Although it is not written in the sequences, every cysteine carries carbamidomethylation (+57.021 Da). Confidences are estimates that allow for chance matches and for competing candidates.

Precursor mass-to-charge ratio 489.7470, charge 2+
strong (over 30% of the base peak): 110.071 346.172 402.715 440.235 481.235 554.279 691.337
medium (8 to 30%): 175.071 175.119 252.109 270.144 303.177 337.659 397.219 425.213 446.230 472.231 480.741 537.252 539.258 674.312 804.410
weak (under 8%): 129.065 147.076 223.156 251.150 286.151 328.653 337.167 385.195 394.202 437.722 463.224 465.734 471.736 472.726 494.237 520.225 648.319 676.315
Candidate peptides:
#1 SSLHNHQR 99%
Modified residues: none; Theoretical neutral mass: 977.4791 Da; Intensity explained: 90%; Cleavages seen: 7 of 7; Protein: Zinc finger protein 214 (ZNF214, Q9UL59); Measured neutral mass: 977.479 Da; Stretches of unproven order: none
Peak identities: 554.28 [y4]; 346.17 [y5++]; 691.34 [y5]; 110.07 [H immonium]; 481.24 [p-NH3++]; 440.24 [y3]; 402.72 [y6++]; 480.74 [p-H2O++]; 175.12 [y1]; 303.18 [y2]; 446.23 [y7++]; 425.21 [b4]; 397.22 [a4]; 337.66 [y5-NH3++]; 537.25 [y4-NH3]; 252.11 [int HN]; 175.07 [b2]; 539.26 [b5]; 674.31 [y5-NH3]; 270.14 [b3-H2O]; 251.15 [int LH]; 147.08 [a2]; 676.32 [b6]; 394.20 [y6-NH3++]; 648.32 [a6]; 437.72 [y7-NH3++]; 223.16 [int LH-CO]; 286.15 [y2-NH3]

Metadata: The sample derives from Homo sapiens. Tandem mass spectra were obtained by HCD.